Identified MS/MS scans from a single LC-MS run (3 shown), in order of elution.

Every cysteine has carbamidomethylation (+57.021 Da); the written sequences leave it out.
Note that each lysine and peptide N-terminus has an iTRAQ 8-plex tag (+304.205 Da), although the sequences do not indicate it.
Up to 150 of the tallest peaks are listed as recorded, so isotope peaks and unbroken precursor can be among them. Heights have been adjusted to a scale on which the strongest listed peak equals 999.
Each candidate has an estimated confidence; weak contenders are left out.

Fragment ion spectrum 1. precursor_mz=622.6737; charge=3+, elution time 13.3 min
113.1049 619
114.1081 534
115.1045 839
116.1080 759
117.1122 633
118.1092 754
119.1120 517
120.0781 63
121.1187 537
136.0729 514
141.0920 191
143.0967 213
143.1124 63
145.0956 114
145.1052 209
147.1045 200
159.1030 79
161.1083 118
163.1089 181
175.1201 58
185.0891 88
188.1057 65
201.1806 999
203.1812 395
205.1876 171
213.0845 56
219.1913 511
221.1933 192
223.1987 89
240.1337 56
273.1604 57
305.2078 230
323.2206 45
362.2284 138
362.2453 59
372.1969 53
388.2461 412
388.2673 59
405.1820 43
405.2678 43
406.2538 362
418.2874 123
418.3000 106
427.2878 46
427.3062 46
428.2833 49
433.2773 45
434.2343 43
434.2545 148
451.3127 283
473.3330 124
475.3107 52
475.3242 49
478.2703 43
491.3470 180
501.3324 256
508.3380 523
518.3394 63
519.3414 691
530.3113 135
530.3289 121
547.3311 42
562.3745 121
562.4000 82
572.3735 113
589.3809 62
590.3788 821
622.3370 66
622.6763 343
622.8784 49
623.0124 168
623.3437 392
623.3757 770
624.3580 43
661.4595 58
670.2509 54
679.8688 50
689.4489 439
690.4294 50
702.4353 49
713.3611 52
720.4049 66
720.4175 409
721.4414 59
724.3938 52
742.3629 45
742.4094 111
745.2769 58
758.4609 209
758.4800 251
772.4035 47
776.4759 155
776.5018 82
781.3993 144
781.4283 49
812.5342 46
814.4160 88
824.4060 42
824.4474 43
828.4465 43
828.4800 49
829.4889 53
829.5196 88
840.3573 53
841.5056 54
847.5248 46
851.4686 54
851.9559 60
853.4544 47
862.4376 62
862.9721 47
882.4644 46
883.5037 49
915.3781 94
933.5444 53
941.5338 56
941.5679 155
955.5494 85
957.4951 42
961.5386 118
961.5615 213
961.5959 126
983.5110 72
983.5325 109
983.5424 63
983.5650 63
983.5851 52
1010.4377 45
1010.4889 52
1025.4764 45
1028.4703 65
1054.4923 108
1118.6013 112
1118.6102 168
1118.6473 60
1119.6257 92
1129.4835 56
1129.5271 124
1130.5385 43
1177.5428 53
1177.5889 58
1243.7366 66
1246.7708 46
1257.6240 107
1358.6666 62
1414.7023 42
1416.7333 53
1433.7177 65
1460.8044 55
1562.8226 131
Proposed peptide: TLAVSANYPDGK, carrying a sodium ion in place of a proton (+21.982 Da) at an undetermined site (90%)
Matched peaks:
reporter ion 113.1049
reporter ion 114.1081
reporter ion 115.1045
reporter ion 116.1080
reporter ion 117.1122
reporter ion 118.1092
reporter ion 119.1120
reporter ion 121.1187
Imm-Y 136.0729
b1 406.2538
y1 451.3127
a2 491.3470
b2-H2O 501.3324
y2 508.3380
b2 519.3414
a3 562.3745
b3-H2O 572.3735
b3 590.3788
prec 3+ 622.6763
prec 3+ isotope 623.0124
b4 689.4489
y4-H2O 724.3938
y4 742.4094
b5-H2O 758.4800
b5 776.4759
b6-H2O 829.5196
b6 847.5248
b7 961.5615
y8 1177.5889
b10 1358.6666

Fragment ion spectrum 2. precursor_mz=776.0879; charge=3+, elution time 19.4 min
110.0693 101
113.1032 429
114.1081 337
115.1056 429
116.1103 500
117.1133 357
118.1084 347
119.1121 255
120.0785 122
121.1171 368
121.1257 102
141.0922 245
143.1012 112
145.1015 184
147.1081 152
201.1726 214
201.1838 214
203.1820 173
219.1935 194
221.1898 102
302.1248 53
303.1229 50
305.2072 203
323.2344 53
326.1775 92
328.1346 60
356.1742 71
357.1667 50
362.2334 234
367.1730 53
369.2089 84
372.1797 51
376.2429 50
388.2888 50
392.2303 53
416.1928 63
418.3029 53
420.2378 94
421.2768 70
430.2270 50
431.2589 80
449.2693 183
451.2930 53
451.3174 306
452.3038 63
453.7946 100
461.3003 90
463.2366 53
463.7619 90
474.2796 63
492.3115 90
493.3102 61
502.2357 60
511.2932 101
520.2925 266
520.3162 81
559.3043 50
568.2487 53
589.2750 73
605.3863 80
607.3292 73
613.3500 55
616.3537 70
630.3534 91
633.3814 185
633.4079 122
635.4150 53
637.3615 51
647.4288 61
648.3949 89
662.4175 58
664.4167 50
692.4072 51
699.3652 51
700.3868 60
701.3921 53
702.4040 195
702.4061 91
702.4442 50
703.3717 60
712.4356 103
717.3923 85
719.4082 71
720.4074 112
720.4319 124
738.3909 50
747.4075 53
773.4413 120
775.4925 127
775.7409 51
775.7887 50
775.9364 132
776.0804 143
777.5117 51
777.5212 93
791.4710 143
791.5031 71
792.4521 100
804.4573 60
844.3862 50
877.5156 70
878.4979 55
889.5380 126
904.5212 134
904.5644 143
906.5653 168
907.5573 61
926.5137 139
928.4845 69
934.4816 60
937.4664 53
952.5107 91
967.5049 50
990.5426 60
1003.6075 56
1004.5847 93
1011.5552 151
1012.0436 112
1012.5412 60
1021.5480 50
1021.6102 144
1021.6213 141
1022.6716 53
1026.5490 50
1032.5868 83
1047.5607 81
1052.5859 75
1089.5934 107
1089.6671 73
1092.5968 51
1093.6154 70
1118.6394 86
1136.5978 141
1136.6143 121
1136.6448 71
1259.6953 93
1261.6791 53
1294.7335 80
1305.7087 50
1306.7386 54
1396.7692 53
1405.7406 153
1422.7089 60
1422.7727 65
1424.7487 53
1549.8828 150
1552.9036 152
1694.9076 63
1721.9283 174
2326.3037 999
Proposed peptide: GSALSALQGTN(+0.98)DEIGRK (85%); else GSALSALQGTNDEIGRK via the M+1 peak (5%)
Deamidation and a 13C precursor both add about 1 Da.
Chemical formula: C84[13C]14H168N28[15N]2O34
Bonds covered: 12 of 16
Matched peaks under the best match:
reporter ion 113.1032
reporter ion 114.1081
reporter ion 115.1056
reporter ion 116.1103
reporter ion 117.1133
reporter ion 118.1084
reporter ion 119.1121
reporter ion 121.1171
b1 362.2334
a2 421.2768
b2-H2O 431.2589
b2 449.2693
y1 451.3174
y5 2+ 453.7946
a3 492.3115
a3 isotope 493.3102
y6 2+ 511.2932
b3 520.2925
b4 633.3814
b5-H2O 702.4061
y10-NH3 2+ 703.3717
b5 720.4074
b6-H2O 773.4413
b6 791.4710
y5-NH3 889.5380
b7 904.5212
y5 906.5653
y6-NH3 1004.5847
y6 1021.6102
b8 1032.5868
y7 1136.6143
b11 1305.7087
y10-NH3 1405.7406
y10 1422.7727

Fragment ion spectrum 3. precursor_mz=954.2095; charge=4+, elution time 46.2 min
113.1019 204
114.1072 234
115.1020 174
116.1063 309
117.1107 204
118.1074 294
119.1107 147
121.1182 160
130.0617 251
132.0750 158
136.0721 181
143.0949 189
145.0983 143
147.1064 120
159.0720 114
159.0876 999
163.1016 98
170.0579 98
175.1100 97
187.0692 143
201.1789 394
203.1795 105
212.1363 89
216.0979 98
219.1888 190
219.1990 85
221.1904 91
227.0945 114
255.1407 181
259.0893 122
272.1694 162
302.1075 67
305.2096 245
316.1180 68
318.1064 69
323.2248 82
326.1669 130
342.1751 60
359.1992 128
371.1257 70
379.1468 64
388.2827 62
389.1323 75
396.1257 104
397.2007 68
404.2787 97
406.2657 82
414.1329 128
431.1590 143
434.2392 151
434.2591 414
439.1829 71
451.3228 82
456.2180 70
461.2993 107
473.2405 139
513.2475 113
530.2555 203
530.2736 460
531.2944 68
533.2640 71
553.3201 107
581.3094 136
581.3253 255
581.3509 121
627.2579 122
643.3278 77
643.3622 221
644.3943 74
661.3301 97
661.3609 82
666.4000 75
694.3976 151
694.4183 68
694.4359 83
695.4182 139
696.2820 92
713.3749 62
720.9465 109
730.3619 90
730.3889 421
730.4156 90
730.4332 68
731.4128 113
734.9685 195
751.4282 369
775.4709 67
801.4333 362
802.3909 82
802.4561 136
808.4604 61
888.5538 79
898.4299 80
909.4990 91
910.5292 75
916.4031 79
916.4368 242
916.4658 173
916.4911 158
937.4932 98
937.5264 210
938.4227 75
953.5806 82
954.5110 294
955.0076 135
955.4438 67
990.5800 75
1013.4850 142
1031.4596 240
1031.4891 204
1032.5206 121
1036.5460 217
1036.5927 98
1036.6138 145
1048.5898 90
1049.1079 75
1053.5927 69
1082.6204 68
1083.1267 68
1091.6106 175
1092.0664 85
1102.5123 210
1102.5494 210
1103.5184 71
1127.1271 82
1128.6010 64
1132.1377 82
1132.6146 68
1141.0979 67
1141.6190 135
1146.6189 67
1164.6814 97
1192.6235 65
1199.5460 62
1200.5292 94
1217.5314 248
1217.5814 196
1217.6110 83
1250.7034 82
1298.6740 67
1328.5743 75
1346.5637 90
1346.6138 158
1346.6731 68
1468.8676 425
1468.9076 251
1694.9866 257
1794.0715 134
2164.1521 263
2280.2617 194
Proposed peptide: EFIGWVKPEVADDSVWEDADDASLGNSPR via the M+1 peak (99%)
Chemical formula: C155[13C]14H254N42[15N]2O56
Bonds covered: 22 of 28
Matched peaks:
reporter ion 113.1019
reporter ion 114.1072
reporter ion 115.1020
reporter ion 116.1063
reporter ion 117.1107
reporter ion 118.1074
reporter ion 119.1107
reporter ion 121.1182
y2-NH3 255.1407
y2 272.1694
y3-NH3 342.1751
y3 359.1992
internal ADDS 389.1323
a1 406.2657
internal WED 431.1590
b1 434.2591
y4-NH3 456.2180
y4 473.2405
y5-NH3 513.2475
y5 530.2736
a2 553.3201
b2 581.3253
internal PEVADD 627.2579
y6 643.3622
a3 666.4000
b3 694.3976
y7 730.3889
b4 751.4282
y8 801.4333
y9-H2O 898.4299
y9 916.4368
b5 937.4932
y10 1031.4891
b6 1036.5927
y11 1102.5123
y11 isotope 1103.5184
b15-NH3 2+ 1132.6146
b15 2+ 1141.0979
y12-H2O 1199.5460
y12-NH3 1200.5292
y12 1217.5314
b17 2+ 1298.6740
y13-H2O 1328.5743
y13 1346.5637
b7 1468.8676
b9 1694.9866
b10 1794.0715
b14-H2O 2164.1521

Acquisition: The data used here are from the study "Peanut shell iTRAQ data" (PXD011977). The sample material stems from Arachis hypogaea. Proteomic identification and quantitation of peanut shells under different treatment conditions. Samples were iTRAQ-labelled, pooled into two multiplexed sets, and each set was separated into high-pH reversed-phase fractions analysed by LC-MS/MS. Conditions of this sample: run type: fraction series; material: shell; extract: high-pH reversed-phase peptide fraction; itraq channels: mixed treatment conditions. Digestion of the proteins employed trypsin. The mass spectrometer used for acquisition was TripleTOF 5600.